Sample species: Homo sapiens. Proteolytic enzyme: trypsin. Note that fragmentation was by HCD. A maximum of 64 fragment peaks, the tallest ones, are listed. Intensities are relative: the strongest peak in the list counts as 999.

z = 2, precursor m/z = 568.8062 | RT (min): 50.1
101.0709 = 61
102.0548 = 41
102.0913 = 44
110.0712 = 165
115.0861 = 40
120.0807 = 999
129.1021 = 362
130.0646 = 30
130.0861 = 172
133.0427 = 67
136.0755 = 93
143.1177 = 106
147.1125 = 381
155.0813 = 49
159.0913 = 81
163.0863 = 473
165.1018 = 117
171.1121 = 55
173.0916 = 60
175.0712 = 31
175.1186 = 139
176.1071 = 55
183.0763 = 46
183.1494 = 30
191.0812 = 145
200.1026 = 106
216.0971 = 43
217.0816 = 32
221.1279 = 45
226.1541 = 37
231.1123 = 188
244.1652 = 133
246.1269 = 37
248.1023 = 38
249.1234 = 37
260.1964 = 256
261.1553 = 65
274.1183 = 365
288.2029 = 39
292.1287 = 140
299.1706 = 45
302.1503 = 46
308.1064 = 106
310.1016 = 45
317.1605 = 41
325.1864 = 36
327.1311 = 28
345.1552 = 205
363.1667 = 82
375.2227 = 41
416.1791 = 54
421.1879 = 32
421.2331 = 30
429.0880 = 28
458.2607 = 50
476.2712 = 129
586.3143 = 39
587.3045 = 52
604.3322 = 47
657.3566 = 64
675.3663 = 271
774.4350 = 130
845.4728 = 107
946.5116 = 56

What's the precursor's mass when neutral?
Using (m/z − 1.00728) × 2, the mass is 1135.598 Da.

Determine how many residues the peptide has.
The peptide is 10 residues long.

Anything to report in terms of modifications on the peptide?
Yes, carbamylation on the N-terminus.

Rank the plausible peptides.
[Carbamyl]-FTAVAQTDLK 99%

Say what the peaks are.
immonium Q = 101.0709, immonium F = 120.0807, y1-H2O = 129.1021, y1-NH3 = 130.0861, internal AV-CO = 143.1177, y1 = 147.1125, internal TA-H2O = 155.0813, a1 = 163.0863, internal AV = 171.1121, internal TA = 173.0916, b1 = 191.0812, internal AQ = 200.1026, internal TD = 217.0816, y2 = 260.1964, b2-H2O = 274.1183, b2 = 292.1287, internal VAQ = 299.1706, b3-H2O = 345.1552, b3 = 363.1667, y3 = 375.2227, internal AQTD = 416.1791, y4-H2O = 458.2607, y4 = 476.2712, y5-H2O = 586.3143, y5-NH3 = 587.3045, y5 = 604.3322, y6-H2O = 657.3566, y6 = 675.3663, y7 = 774.4350, y8 = 845.4728, y9 = 946.5116